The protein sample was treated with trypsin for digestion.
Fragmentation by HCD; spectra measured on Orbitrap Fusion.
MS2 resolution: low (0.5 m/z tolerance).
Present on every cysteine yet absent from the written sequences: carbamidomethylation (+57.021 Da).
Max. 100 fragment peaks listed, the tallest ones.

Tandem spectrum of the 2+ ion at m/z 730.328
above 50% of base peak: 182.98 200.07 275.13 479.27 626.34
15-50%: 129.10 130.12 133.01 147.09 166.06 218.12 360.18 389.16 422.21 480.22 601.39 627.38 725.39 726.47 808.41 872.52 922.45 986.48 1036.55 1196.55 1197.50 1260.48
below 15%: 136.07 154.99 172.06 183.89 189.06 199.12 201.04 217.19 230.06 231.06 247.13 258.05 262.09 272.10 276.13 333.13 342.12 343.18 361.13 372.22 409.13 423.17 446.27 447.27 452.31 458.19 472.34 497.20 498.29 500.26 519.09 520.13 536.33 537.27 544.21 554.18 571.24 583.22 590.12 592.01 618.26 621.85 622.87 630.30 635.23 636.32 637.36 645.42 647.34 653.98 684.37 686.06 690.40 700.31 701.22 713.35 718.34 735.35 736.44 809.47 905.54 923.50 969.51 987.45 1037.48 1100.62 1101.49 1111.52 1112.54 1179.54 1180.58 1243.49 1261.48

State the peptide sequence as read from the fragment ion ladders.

The precursor ion (m/z 730.328, charge 2+) has a neutral mass of 1458.641 Da.

y-ion series, C-terminus onward, starting at 19.018 (water plus a proton):
y1 147.09: +128.07 = K/Q
y2 218.12: +71.03 = A
y3 275.13: +57.01 = G
y4 422.21: +147.08 = F
y5 479.27: +57.06 = G
y6 626.34: +147.07 = F
y7 725.39: +99.05 = V
y8 872.52: +147.13 = a gap consistent with F, or M(+15.99)
y9 986.48: +113.96 = N
y10 1100.62: +114.14 = N
y11 1260.48: +159.86 = C(+57.02)
Beyond the last y ion, up to the whole peptide (MH+): 199.17 = possibly A + K/Q (order not shown)

b series, reading in from the N-terminus, initial value a proton (1.007):
b2 200.07: +199.06 = possibly A + K/Q (order not shown)
b3 360.18: +160.11 = C(+57.02)
b(n) 735.35: +375.17 = a gap of unknown composition

The steps fix [199.06]CNN[147.13]VFGFGA(K/Q), where a mass stands for residues that they leave open.

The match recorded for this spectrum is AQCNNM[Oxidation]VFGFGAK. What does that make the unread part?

The gap of 199.06 is AQ, calculated 199.096.
The gap of 147.13 is M[Oxidation], calculated 147.035.
Total: 1458.638 Da calculated, 1458.641 Da from the precursor.

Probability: 99%
Fragment annotation:
ion	m/z
y1	147.09
y2	218.12
y3	275.13
y4	422.21
y5	479.27
y6	626.34
y7	725.39
y8	872.52
y9	986.48
y10	1100.62
y11	1260.48
b2	200.07
b3	360.18
b6	735.35
y1-18	129.10
y9-17	969.51
y11-17	1243.49
b2-17	182.98
b3-18	342.12
b3-17	343.18
b5-17	571.24
a2	172.06
a4	446.27
y4 iso1	423.17
y5 iso1	480.22
y6 iso1	627.38
y7 iso1	726.47
y9 iso1	987.45
y10 iso1	1101.49
y11 iso1	1261.48